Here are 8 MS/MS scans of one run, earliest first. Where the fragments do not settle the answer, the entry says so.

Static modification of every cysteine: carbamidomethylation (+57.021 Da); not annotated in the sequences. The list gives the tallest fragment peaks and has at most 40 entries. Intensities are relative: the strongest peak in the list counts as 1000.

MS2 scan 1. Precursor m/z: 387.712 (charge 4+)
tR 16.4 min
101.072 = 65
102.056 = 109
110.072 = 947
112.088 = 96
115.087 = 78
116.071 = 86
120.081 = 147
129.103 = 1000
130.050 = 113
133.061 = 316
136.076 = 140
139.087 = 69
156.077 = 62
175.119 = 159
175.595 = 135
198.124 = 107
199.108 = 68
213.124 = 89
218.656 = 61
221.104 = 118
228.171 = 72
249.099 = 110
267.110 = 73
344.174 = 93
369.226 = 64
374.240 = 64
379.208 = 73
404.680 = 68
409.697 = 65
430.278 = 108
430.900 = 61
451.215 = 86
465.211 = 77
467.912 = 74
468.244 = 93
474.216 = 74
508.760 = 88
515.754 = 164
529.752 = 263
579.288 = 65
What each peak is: Imm-E = 102.056, Imm-H = 110.072, Imm-R-NH3 = 112.088, y1 = 133.061, y3 = 374.240, b6-NH3++ = 404.680, y10+++ = 430.900, b8-NH3++ = 529.752, b9-NH3++ = 579.288
Plausible peptides:
* KEHNCRIHVKLN (likely)

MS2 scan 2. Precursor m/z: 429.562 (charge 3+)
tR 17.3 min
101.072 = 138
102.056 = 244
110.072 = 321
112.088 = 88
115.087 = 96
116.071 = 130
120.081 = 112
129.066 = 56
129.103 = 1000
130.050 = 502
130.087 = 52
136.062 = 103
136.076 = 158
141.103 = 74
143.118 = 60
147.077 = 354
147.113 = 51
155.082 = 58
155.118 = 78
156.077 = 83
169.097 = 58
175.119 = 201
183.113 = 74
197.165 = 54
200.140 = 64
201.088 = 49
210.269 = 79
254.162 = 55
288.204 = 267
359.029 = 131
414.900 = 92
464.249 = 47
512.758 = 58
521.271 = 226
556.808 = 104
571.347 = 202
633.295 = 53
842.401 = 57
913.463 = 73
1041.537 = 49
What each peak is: Imm-Q = 101.072, Imm-E = 102.056, Imm-R-NH3 = 112.088, y1-H2O = 129.066, y1-NH3 = 130.050, y1 = 147.077, b2-NH3 = 183.113, b2 = 200.140, b8++ = 464.249, b9-NH3++ = 512.758, b9++ = 521.271, b9 = 1041.537
Plausible peptides:
* KALAEERENVQ (probable)
Monoisotopic mass: 1285.6626 Da; Share of listed intensity explained: 33%; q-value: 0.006; Order taken from the database: K1-A2, L3-E8

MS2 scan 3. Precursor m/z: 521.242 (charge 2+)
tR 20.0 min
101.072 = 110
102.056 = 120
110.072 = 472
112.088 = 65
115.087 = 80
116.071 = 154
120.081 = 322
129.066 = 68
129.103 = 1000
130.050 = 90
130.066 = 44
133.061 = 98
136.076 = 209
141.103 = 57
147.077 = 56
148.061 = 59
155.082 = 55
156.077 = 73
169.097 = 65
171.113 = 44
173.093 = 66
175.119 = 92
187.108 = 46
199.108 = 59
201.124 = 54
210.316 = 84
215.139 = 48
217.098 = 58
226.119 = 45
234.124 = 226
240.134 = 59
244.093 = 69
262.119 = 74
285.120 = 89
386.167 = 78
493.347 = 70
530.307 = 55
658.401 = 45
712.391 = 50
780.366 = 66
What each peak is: none made
Plausible peptides: unassigned

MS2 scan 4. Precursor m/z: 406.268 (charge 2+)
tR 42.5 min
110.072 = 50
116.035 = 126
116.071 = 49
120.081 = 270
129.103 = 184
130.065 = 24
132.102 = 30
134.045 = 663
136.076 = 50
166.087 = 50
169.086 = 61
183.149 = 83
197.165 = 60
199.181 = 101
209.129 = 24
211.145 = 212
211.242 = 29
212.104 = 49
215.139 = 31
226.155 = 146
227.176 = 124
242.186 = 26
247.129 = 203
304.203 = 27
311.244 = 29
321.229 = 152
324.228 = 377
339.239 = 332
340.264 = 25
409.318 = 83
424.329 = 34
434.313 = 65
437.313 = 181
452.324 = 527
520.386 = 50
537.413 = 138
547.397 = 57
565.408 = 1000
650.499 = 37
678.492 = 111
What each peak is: y1-H2O = 116.035, y1 = 134.045, PL-CO internal = 183.149, LL-CO internal = 199.181, b2-NH3 = 209.129, PL internal = 211.145, b2 = 226.155, LL internal = 227.176, y2 = 247.129, a3 = 311.244, b3-H2O = 321.229, PLL internal = 324.228, b3 = 339.239, a4 = 424.329, b4-H2O = 434.313, PLLL internal = 437.313, b4 = 452.324, a5 = 537.413, b5-H2O = 547.397, b5 = 565.408, a6 = 650.499, b6 = 678.492
Plausible peptides:
* KPLLLLD (probable)
Monoisotopic mass: 810.5215 Da; Share of listed intensity explained: 80%; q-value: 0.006; Order taken from the database: K1-P2

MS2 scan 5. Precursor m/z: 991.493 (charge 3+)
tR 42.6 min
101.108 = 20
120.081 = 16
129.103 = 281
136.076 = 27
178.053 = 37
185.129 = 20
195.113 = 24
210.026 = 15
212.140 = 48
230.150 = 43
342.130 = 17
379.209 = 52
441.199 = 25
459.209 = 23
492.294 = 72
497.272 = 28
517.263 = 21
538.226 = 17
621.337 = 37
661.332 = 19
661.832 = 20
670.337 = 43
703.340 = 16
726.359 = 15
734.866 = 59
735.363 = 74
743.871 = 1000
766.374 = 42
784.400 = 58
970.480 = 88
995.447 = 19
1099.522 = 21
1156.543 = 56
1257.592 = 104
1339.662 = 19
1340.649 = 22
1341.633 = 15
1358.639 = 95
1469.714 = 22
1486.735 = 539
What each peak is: none made
Plausible peptides: no reliable match

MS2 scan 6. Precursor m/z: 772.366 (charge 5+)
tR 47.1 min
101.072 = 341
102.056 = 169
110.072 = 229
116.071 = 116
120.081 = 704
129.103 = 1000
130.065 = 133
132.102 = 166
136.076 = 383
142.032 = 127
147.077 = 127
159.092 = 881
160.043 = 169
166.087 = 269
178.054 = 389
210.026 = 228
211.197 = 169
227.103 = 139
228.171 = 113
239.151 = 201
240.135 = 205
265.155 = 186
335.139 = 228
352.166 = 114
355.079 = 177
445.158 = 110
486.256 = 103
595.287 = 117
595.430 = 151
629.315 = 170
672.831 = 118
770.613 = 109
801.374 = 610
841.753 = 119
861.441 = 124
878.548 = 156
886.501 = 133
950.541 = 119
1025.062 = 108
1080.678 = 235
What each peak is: none made
Plausible peptides: none found

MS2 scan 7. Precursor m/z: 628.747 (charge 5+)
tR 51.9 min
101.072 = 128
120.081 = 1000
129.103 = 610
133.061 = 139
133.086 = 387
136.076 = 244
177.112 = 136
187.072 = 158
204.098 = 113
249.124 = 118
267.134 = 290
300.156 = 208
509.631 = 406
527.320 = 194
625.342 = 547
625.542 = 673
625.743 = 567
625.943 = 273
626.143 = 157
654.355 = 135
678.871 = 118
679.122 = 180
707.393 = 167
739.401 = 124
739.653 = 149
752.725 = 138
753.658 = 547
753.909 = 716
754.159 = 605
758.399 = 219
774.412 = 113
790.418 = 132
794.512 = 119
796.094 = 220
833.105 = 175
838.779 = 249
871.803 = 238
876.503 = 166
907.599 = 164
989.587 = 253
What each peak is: Imm-Q = 101.072, y2-H2O = 187.072, GEL internal = 300.156, y14+++ = 509.631, b5 = 527.320, precursor-NH3^5 = 625.342, precursor-NH3^5 iso1 = 625.542, precursor-NH3^5 iso2 = 625.743, precursor-NH3^5 iso3 = 625.943, y20+++ = 758.399, y21+++ = 796.094, y22+++ = 838.779, y23+++ = 871.803
Plausible peptides:
* KGELVVQLTACEREIRRLGELASGLRAD (possible)

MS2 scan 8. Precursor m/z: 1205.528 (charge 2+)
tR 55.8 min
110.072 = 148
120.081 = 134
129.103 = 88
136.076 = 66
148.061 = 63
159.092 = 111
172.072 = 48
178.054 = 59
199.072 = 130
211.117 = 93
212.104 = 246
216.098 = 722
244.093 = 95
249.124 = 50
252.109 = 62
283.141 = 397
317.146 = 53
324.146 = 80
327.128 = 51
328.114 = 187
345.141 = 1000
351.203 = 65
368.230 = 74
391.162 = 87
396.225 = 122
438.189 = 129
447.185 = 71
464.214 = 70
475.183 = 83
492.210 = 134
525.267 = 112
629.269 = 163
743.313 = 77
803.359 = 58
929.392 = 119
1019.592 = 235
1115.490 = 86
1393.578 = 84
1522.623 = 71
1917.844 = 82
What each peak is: none made
Plausible peptides: no reliable match

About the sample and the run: Material from Macrostomum lignano was analysed. The study identifies the proteins behind temporary adhesion in the flatworm Macrostomum lignano. Adhesive footprints from intact and tail-amputated worms, deglycosylated tail tissue, and lectin PNA pull-downs with blocked-lectin controls were analysed by LC-MS/MS after digestion with different proteases. The sample: strain: DV1; material: tail tissue; extract: deglycosylated. Proteolytic enzyme: Lys-N. MS2 spectra: HCD, acquired on Q Exactive.